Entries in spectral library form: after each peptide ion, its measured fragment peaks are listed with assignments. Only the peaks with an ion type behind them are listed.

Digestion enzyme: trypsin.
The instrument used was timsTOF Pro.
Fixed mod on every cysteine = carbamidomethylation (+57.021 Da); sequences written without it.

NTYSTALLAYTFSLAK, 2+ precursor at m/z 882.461
361.150:21 = b3-H2O
379.161:22 = b3
418.262:12 = y4
466.192:17 = b4
549.231:14 = b5-H2O
565.332:20 = y5
620.267:28 = b6-H2O
621.248:8 = b6-NH3
638.275:20 = b6
666.382:31 = y6
733.346:23 = b7-H2O
734.327:8 = b7-NH3
829.442:83 = y7
846.441:11 = b8-H2O
900.479:100 = y8
1013.563:100 = y9
1126.649:75 = y10
1197.686:19 = y11
1298.733:31 = y12
1385.757:12 = y13
1386.763:12 = y13 13C
Estimated confidence: 0.99

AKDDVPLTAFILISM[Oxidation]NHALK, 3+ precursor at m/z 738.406
331.236:16 = y3
458.221:13 = KDDV internal
529.258:27 = b5
529.775:15 = b10++
729.368:58 = y6
816.404:100 = y7
840.450:34 = b8
865.490:24 = y8-CH4SO
911.488:81 = b9
929.483:82 = y8
978.566:18 = y9-CH4SO
1042.566:76 = y9
1058.551:67 = b10
1474.798:84 = y13
2213.191:92 = p
Estimated confidence: 0.99

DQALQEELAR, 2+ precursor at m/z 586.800
244.090:11 = b2
298.101:8 = b3-NH3
315.128:9 = b3
359.242:11 = y3
488.282:21 = y4
617.327:57 = y5
727.366:34 = y6-H2O
728.356:12 = y6-NH3
745.382:100 = y6
858.464:43 = y7
929.504:75 = y8
Estimated confidence: 0.95

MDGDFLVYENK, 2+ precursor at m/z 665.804
304.091:15 = b3
320.122:14 = GDF internal
435.147:37 = DGDF internal
553.260:85 = y4
652.328:100 = y5
765.413:57 = y6
912.478:72 = y7
1084.525:67 = y9
1199.553:38 = y10
Estimated confidence: 0.99